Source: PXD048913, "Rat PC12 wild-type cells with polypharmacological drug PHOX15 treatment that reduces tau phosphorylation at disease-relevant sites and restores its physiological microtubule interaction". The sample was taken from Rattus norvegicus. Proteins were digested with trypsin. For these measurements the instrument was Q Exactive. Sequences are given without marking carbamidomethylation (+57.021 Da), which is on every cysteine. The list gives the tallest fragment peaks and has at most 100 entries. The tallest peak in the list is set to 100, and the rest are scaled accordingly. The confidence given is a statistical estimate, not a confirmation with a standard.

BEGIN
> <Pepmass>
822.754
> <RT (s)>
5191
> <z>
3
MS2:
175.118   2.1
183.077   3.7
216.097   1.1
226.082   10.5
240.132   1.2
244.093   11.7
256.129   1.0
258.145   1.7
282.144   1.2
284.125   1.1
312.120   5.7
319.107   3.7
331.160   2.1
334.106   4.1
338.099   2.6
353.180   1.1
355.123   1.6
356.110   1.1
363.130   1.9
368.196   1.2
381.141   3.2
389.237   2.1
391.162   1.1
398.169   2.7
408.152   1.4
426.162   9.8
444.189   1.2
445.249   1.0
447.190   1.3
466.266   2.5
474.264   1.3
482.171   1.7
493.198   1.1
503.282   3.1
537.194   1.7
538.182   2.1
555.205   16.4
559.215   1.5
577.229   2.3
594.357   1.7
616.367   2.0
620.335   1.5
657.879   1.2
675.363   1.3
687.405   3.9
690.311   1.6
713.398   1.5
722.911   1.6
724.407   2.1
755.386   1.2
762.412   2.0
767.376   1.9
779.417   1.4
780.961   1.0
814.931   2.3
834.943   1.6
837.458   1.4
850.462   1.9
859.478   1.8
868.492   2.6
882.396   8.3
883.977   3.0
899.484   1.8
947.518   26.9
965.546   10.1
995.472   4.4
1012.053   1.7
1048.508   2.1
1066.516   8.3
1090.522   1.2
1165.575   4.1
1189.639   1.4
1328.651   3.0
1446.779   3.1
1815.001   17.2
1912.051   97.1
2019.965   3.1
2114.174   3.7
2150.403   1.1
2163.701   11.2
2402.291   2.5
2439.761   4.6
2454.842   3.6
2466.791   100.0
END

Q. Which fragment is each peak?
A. [(1912.051, "y17"), (947.518, "y8"), (1815.001, "y16"), (555.205, "b5"), (244.093, "int EN"), (226.082, "int EN-H2O"), (426.162, "b4"), (312.120, "b3"), (687.405, "y6"), (183.077, "b2"), (503.282, "y4"), (398.169, "a4"), (466.266, "int PPSAL"), (538.182, "b5-NH3"), (389.237, "y3"), (616.367, "y5"), (850.462, "y7"), (859.478, "y15++"), (899.484, "y16-NH3++"), (258.145, "y2-H2O"), (537.194, "b5-H2O"), (594.357, "int PPSALK"), (1012.053, "y18-H2O++"), (408.152, "b4-H2O"), (474.264, "y8++"), (282.144, "int PPS"), (216.097, "int EN-CO"), (284.125, "a3"), (353.180, "int PPSA"), (256.129, "int PSA")]

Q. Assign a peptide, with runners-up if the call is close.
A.
1. [-17.0265]-QAENEPPSALKENKPYALNLEK	99%

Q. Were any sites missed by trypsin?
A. The missed-cleavage count is 1, with no cut after K11.